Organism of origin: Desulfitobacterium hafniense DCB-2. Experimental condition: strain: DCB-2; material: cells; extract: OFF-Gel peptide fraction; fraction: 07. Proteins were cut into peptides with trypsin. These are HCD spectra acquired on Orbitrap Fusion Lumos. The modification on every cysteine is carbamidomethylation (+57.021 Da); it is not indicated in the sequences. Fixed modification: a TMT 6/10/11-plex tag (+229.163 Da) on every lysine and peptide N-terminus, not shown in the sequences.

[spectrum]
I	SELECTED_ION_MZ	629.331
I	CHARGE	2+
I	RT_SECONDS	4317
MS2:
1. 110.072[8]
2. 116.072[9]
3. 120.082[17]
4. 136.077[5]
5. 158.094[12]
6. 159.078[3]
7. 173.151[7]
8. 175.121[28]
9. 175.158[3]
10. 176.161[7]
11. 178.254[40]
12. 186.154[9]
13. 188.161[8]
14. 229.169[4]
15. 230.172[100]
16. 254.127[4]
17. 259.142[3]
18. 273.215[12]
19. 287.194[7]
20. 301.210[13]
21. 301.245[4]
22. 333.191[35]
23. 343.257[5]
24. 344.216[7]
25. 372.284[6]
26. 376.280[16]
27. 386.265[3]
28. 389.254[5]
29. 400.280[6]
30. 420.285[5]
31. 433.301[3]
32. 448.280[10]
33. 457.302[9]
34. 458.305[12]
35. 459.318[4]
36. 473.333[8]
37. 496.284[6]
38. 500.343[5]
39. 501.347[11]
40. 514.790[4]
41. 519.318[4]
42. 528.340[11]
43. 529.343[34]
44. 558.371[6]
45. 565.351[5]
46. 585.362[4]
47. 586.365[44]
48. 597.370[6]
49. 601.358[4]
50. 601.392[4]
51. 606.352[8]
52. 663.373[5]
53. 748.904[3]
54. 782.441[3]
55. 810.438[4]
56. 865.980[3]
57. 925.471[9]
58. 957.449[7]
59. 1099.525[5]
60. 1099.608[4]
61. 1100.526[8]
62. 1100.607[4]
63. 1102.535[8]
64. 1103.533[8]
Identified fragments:
y1 +R 175.121
y3 +GT 333.191
y9 957.449
b1 +A 301.210
b2 +F 448.280
b3 +A 519.318
b4 +S 606.352
b5 +G 663.373
b6 +F 810.438
b7 +D 925.471
y1-NH3 158.094
y2-NH3 259.142
a1 273.215
a2 420.285
immonium F 120.082
cleaved tag 230.172
Match: AFASGFDGTR (near certain)
Mods: only the fixed ones
Formula: C53[13C]4H85N14[15N]O17
Calculated mass: 1256.6352 Da
Cleavages seen: 8 of 9
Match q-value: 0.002
Organism: Desulfitobacterium hafniense
Neutral mass: 1256.647 Da
Order taken from the database: G8-T9